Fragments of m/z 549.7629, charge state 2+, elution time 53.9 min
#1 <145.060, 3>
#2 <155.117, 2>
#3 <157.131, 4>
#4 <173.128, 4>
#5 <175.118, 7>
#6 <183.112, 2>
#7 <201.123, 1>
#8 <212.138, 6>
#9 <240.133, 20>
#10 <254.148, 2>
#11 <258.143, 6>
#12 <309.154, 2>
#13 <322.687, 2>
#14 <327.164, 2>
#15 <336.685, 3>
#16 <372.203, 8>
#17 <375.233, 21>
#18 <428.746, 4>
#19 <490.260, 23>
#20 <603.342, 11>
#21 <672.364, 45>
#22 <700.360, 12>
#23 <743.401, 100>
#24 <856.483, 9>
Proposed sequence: GSLAS[Phospho]LDSLR
Match confidence: 0.99
Molecular formula: C42H76N13O19P | Calculated monoisotopic mass: 1097.5118 Da | Matched intensity: 89% | Bond coverage: 6 of 9 | Species: Homo sapiens | Measured neutral mass: 1097.511 Da | Residues whose order the peaks leave open: G1-S2, A4-S5, S8-L9
Peak identities: 175.118: y1, 375.233: y3, 490.260: y4, 603.342: y5, 145.060: b2, 258.143: b3, 672.364: y6-H3PO4, 336.685: y6-H3PO4 2+, 743.401: y7-H3PO4, 372.203: y7-H3PO4 2+, 856.483: y8-H3PO4, 428.746: y8-H3PO4 2+, 240.133: b3-H2O, 173.128: int. SL-CO, 183.112: int. SL-H2O, 201.123: int. SL

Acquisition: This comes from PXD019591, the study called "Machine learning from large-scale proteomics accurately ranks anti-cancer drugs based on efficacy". The biological source of the sample is Homo sapiens. Sample conditions: material: cancer cell line. Protein digestion was performed with trypsin. MS/MS acquired on Q Exactive Plus.